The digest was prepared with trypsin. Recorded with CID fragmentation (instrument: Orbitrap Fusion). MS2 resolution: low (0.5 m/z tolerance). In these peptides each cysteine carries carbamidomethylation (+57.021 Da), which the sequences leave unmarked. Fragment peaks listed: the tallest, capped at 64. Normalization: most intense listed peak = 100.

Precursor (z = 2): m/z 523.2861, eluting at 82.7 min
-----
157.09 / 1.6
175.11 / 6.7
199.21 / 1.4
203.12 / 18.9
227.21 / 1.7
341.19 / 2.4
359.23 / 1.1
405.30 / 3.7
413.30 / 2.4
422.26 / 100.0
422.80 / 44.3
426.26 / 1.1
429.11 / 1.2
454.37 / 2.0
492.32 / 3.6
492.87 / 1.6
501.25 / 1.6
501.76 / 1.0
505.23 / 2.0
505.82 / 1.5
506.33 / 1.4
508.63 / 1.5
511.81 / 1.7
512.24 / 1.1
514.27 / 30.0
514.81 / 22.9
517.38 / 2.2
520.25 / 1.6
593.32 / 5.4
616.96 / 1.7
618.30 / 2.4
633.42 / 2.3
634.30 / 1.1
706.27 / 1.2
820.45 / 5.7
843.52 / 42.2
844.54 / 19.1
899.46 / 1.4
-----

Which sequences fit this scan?
TTPLLDMVR - near certain

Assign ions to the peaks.
b2 203.12; y3 405.30; b4 413.30; y7(2+) 422.26; parent-H2O(2+) 514.27; y5 633.42; y5 M+1 634.30; y7 843.52; y7 M+1 844.54

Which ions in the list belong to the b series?
b2 and b4.

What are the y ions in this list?
y3, y5 and y7.